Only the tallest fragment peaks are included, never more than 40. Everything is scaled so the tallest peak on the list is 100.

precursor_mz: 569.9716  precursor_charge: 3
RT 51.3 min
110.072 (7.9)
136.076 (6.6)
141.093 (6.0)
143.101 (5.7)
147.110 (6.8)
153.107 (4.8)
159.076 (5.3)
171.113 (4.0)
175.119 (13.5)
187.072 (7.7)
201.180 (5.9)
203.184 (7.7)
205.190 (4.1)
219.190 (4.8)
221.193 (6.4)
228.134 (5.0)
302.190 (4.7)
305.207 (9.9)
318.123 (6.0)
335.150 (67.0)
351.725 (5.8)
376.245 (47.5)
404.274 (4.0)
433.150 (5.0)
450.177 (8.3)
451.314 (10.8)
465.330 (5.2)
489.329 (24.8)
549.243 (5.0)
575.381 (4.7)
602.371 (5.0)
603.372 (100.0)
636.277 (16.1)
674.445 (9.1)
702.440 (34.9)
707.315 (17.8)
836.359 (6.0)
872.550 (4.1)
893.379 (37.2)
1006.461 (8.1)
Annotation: internal AS (159.076) | internal LG (171.113) | y1 (175.119) | internal GE (187.072) | internal IN (228.134) | y2-NH3 (318.123) | y2 (335.150) | b1 (376.245) | y3-NH3 (433.150) | y3 (450.177) | b2 (489.329) | y4 (549.243) | a3 (575.381) | b3 (603.372) | y5 (636.277) | b4 (702.440) | y6 (707.315) | y7 (836.359) | b6 (872.550) | y8 (893.379) | y9 (1006.461)
Candidates, best first:
- [+304.2054]-AINVLGEASVDC[+57.0215]R	high
Formula: C64[13C]7H122N21[15N]O24S
Mass error: +0.1 ppm
Explained intensity: 78%
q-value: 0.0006
Precursor neutral mass: 1706.893 Da

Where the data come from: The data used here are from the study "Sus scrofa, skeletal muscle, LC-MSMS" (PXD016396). Material from Sus scrofa domesticus was analysed. Sample conditions: run type: fraction series; strain: Duroc x Landrace x Large White crossbred; material: longissimus dorsi skeletal muscle; multiplexed diets: control (1.31% lysine), lysine deficiency (0.83% lysine), lysine rescue, pooled reference; fraction: 14. The protease here was trypsin. Fragmentation by HCD; spectra measured on Orbitrap Fusion.